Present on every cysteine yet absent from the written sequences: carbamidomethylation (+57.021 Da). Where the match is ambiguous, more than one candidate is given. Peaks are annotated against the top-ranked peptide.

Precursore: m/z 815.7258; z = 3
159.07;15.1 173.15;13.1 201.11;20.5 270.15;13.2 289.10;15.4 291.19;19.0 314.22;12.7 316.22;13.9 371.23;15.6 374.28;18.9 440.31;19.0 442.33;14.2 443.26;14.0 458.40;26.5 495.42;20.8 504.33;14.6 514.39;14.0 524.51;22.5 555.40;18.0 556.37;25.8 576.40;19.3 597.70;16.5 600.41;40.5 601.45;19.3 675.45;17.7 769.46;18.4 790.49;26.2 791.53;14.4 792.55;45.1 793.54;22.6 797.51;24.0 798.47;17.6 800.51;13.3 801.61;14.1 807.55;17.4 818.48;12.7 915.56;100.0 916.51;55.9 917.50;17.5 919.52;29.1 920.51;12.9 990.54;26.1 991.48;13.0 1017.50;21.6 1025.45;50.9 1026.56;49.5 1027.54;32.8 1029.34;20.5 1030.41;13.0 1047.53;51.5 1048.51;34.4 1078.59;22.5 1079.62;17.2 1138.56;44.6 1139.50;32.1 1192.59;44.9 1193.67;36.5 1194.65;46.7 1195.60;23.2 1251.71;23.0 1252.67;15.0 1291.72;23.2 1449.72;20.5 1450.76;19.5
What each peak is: b1 = 159.07; b7 2+ = 316.22; b3-H2O = 371.23; y3 = 374.28; y10 2+ = 524.51; y5 = 576.40; y6 = 675.45; y7 = 790.49; y7 isotope = 791.53; y8 = 919.52; y8 isotope = 920.51; y9 = 990.54; y9 isotope = 991.48; b11 = 1025.45; y21 2+ = 1029.34; y10 = 1047.53; y10 isotope = 1048.51; b12 = 1138.56; b12 isotope = 1139.50; y11 = 1194.65; y11 isotope = 1195.60; b13 = 1251.71; b13 isotope = 1252.67
Assignment: [Carbamyl]-DTEGGAGHGSLIIFGAEDVSDAKR, 50%
Neutral mass: 2444.156 Da

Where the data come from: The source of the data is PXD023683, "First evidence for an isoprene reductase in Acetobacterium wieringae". Conditions of this sample: organism: enrichment culture (Acetobacterium wieringae and Comamonas sp.); material: cells; medium: H2/bicarbonate minimal medium; treatment: isoprene; time: 10 days. Proteins were cut into peptides with trypsin. The instrument was Orbitrap Fusion Lumos, and the fragmentation method was HCD. Expect fragment mass errors of up to 0.5 m/z.